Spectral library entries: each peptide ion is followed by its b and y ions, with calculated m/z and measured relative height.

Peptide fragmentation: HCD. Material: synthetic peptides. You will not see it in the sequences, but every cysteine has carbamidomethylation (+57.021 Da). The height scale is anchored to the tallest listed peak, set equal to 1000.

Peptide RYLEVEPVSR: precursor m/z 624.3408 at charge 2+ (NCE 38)
175.119 | 680 = y(1)
262.151 | 130 = y(2)
320.172 | 60 = b(2)
331.187 | 20 = b(5)(2+)
361.219 | 20 = y(3)
395.708 | 30 = b(6)(2+)
433.256 | 60 = b(3)
458.272 | 930 = y(4)
562.298 | 460 = b(4)
587.315 | 120 = y(5)
661.367 | 340 = b(5)
686.383 | 280 = y(6)
790.409 | 1000 = b(6)
815.426 | 240 = y(7)
887.462 | 40 = b(7)
928.510 | 300 = y(8)
986.531 | 70 = b(8)
1073.563 | 70 = b(9)
1091.573 | 310 = y(9)

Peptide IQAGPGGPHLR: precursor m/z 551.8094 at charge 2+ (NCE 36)
175.119 | 130 = y(1)
242.150 | 350 = b(2)
288.203 | 60 = y(2)
290.172 | 20 = y(5)(2+)
313.187 | 80 = b(3)
318.682 | 10 = y(6)(2+)
367.209 | 150 = y(7)(2+)
395.720 | 100 = y(8)(2+)
425.262 | 10 = y(3)
431.238 | 30 = y(9)(2+)
522.315 | 80 = y(4)
579.336 | 70 = y(5)
636.358 | 120 = y(6)
733.410 | 360 = y(7)
790.432 | 490 = y(8)
861.469 | 1000 = y(9)
928.500 | 10 = b(10)
989.528 | 60 = y(10)

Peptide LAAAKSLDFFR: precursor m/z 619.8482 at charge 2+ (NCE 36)
175.119 | 180 = y(1)
185.128 | 430 = b(2)
256.166 | 390 = b(3)
322.187 | 40 = y(2)
327.203 | 50 = b(4)
456.751 | 140 = y(7)(2+)
469.256 | 400 = y(3)
492.269 | 60 = y(8)(2+)
527.788 | 80 = y(9)(2+)
542.330 | 30 = b(6)
563.306 | 120 = y(10)(2+)
584.283 | 150 = y(4)
697.367 | 210 = y(5)
770.441 | 20 = b(8)
784.399 | 1000 = y(6)
912.494 | 390 = y(7)
983.531 | 250 = y(8)
1054.568 | 230 = y(9)
1125.605 | 70 = y(10)

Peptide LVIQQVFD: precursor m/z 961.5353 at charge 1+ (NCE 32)
213.160 | 1000 = b(2)
281.113 | 352 = y(2)
326.244 | 318 = b(3)
380.182 | 45 = y(3)
454.302 | 409 = b(4)
508.240 | 102 = y(4)
582.361 | 670 = b(5)
636.299 | 45 = y(5)
681.429 | 284 = b(6)
828.498 | 23 = b(7)
848.451 | 23 = y(7)

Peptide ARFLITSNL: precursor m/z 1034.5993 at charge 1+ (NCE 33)
228.146 | 727 = b(2)
246.145 | 182 = y(2)
333.177 | 182 = y(3)
375.214 | 455 = b(3)
434.225 | 273 = y(4)
488.298 | 636 = b(4)
547.309 | 273 = y(5)
601.382 | 545 = b(5)
702.430 | 182 = b(6)
789.462 | 364 = b(7)
807.461 | 455 = y(7)
903.505 | 1000 = b(8)

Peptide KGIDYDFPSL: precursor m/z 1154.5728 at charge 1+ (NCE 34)
186.124 | 90 = b(2)
219.134 | 80 = y(2)
299.208 | 330 = b(3)
316.187 | 530 = y(3)
414.235 | 630 = b(4)
463.255 | 190 = y(4)
577.298 | 580 = b(5)
692.325 | 990 = b(6)
839.393 | 1000 = b(7)
936.446 | 100 = b(8)
1023.478 | 100 = b(9)

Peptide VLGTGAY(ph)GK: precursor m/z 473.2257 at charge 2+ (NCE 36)
147.113 | 190 = y(1)
204.134 | 220 = y(2)
213.160 | 410 = b(2)
270.181 | 80 = b(3)
338.639 | 20 = y(6)(2+)
447.164 | 900 = y(3)
518.201 | 360 = y(4)
575.223 | 830 = y(5)
676.270 | 230 = y(6)
733.292 | 1000 = y(7)
846.376 | 180 = y(8)

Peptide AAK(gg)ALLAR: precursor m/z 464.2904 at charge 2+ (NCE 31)
143.081 | 70 = b(2)
175.119 | 130 = y(1)
246.156 | 130 = y(2)
359.240 | 200 = y(3)
385.219 | 260 = b(3)
393.253 | 260 = y(6)(2+)
428.772 | 100 = y(7)(2+)
456.257 | 50 = b(4)
472.324 | 330 = y(4)
543.361 | 1000 = y(5)
569.341 | 30 = b(5)
785.499 | 250 = y(6)
856.536 | 30 = y(7)

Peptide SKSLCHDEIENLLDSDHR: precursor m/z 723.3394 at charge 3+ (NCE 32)
175.119 | 396 = y(1)
216.134 | 231 = b(2)
303.166 | 55 = b(3)
312.178 | 1000 = y(2)
315.136 | 88 = y(5)(2+)
357.174 | 198 = b(6)(2+)
371.678 | 77 = y(6)(2+)
414.687 | 132 = b(7)(2+)
479.208 | 275 = b(8)(2+)
514.237 | 385 = y(4)
535.750 | 198 = b(9)(2+)
576.281 | 77 = b(5)
600.272 | 220 = b(10)(2+)
629.264 | 912 = y(5)
657.293 | 583 = b(11)(2+)
713.835 | 297 = b(12)(2+)
742.348 | 868 = y(6)
796.869 | 88 = y(13)(2+)
828.367 | 88 = b(7)
855.432 | 275 = y(7)
876.884 | 121 = y(14)(2+)
957.409 | 231 = b(8)
969.475 | 417 = y(8)
976.942 | 198 = y(16)(2+)
1070.494 | 165 = b(9)
1098.517 | 231 = y(9)
1313.579 | 99 = b(11)
1455.671 | 99 = y(12)

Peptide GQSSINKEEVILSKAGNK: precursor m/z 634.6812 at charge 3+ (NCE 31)
147.113 | 270 = y(1)
186.087 | 490 = b(2)
261.156 | 160 = y(2)
273.119 | 150 = b(3)
302.674 | 90 = y(6)(2+)
318.177 | 70 = y(3)
389.214 | 170 = y(4)
415.758 | 140 = y(8)(2+)
465.293 | 80 = y(9)(2+)
473.235 | 90 = b(5)
517.309 | 100 = y(5)
593.309 | 80 = b(11)(2+)
594.335 | 90 = y(11)(2+)
604.341 | 770 = y(6)
715.404 | 520 = y(13)(2+)
717.425 | 710 = y(7)
771.946 | 250 = y(14)(2+)
815.462 | 460 = y(15)(2+)
830.509 | 420 = y(8)
844.416 | 110 = b(8)
858.978 | 1000 = y(16)(2+)
929.578 | 170 = y(9)
973.458 | 110 = b(9)
1058.620 | 170 = y(10)
1072.527 | 180 = b(10)
1187.663 | 160 = y(11)

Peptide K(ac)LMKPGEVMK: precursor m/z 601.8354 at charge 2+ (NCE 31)
147.113 | 570 = y(1)
278.153 | 360 = y(2)
284.197 | 590 = b(2)
377.222 | 160 = y(3)
415.237 | 210 = b(3)
463.262 | 50 = b(8)(2+)
516.783 | 60 = y(9)(2+)
660.339 | 1000 = y(6)
788.433 | 290 = y(7)
826.449 | 340 = b(7)
919.474 | 640 = y(8)
925.518 | 470 = b(8)
1032.558 | 190 = y(9)
1056.558 | 220 = b(9)